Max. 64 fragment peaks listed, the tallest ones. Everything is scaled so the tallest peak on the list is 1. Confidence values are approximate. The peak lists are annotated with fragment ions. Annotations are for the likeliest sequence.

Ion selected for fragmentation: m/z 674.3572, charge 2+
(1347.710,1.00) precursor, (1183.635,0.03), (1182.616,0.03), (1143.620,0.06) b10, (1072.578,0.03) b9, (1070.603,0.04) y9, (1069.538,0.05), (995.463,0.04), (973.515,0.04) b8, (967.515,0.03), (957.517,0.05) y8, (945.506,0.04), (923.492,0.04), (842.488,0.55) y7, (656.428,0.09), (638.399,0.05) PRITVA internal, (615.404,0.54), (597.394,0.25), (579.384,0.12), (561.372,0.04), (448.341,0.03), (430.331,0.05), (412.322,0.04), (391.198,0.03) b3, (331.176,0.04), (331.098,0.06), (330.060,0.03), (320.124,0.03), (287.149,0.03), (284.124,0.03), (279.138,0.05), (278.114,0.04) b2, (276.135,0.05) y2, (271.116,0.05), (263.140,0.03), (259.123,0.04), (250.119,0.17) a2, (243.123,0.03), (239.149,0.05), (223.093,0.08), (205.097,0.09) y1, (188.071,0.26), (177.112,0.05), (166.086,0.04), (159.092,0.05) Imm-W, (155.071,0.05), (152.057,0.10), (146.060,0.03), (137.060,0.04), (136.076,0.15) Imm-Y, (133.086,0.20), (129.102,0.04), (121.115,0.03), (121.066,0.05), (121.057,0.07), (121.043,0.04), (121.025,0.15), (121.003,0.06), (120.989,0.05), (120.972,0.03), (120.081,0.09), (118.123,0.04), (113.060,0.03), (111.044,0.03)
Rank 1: NYLDPRITVAW, 0.95; or NYLDPRISIAW, 0.05
Different peptides fit this precursor.
Modified residues: none; Molecular formula: C63H94N16O17; Monoisotopic mass: 1346.6983 Da; Precursor mass error: +1.2 ppm; Cleavages seen: 6 of 10; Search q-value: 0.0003; From protein: DNA topoisomerase 1 (TOP1, P11387); Organism: Homo sapiens

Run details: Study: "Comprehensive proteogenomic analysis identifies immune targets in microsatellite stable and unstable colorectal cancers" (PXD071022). Organism(s): Homo sapiens. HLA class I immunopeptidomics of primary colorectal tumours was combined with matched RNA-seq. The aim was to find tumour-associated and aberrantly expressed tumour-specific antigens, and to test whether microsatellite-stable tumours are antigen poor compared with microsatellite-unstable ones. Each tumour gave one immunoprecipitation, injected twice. Sample conditions: material: primary tumor tissue (sigmoid colon); clinical group: colon adenocarcinoma; extract: HLA class I peptides (W6/32 immunoprecipitation). Undigested sample; no protease applied. Tandem mass spectra were obtained on Orbitrap Ascend.